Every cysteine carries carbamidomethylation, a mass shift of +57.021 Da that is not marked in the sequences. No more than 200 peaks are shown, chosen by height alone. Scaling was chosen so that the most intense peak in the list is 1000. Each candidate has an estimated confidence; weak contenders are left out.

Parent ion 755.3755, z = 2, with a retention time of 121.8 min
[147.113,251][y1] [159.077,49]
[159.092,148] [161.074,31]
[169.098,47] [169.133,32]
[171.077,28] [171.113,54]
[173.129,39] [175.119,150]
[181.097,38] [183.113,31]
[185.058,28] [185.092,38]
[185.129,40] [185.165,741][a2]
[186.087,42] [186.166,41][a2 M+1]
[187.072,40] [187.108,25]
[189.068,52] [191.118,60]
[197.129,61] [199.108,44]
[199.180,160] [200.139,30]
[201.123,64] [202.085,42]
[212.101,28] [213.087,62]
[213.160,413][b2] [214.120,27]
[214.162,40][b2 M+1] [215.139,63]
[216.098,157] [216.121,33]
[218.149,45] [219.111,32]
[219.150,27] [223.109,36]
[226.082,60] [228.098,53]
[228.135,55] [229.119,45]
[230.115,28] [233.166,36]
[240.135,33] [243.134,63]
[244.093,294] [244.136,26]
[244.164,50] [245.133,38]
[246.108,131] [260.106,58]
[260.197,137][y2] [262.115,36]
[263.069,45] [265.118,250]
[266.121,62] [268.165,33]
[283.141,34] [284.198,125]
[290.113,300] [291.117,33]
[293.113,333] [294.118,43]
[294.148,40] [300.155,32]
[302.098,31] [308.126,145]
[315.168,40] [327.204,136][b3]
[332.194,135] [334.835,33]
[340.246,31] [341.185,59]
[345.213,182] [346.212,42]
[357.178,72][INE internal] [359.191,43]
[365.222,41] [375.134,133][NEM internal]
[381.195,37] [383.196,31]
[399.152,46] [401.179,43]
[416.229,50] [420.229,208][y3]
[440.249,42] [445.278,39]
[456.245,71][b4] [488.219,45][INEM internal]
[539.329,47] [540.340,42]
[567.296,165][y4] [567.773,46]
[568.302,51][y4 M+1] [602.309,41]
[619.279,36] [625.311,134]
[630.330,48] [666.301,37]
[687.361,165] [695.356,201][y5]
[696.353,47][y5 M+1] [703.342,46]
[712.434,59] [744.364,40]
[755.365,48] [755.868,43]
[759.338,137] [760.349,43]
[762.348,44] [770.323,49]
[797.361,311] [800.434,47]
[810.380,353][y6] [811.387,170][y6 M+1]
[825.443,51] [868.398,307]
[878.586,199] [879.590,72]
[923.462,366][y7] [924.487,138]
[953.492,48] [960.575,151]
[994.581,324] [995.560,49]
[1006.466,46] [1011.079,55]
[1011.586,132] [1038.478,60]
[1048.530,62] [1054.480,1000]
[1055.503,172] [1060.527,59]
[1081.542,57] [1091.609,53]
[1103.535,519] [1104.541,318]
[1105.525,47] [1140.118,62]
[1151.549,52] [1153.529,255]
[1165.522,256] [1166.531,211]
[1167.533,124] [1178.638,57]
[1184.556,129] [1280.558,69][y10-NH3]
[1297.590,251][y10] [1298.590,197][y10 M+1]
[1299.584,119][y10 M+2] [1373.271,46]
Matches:
1. VINEMIDQFCLK - 0.99
Modified residues: only the fixed ones; Error: -0.2 ppm; Explained intensity: 27%; Bonds covered: 10 of 11; From protein: Putative UDP-N-acetylglucosamine-2-epimerase NeuC (neuC, Q6MMF3); Location: 254-265; Protein's organism: Bdellovibrio bacteriovorus; Residues the ladder does not order: V1-I2
Likely also present: VLAFLDAEDAKVPANPGILNAK (3+), giving 218.149: y2 | 284.198: b3 | 332.194: y3 | 445.278: y4 | 712.434: y7

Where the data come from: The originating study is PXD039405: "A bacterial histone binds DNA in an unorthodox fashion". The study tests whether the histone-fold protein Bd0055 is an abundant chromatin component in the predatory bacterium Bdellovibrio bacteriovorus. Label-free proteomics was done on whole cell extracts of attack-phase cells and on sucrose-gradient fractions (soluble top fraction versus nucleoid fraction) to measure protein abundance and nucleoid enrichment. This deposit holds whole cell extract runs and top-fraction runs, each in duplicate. The sample: organism: Bdellovibrio bacteriovorus; material: cells; extract: whole cell extract; method: Q Exactive, HCD, 120 min gradient. The peptides come from proteins digested with trypsin. Frag. method: HCD.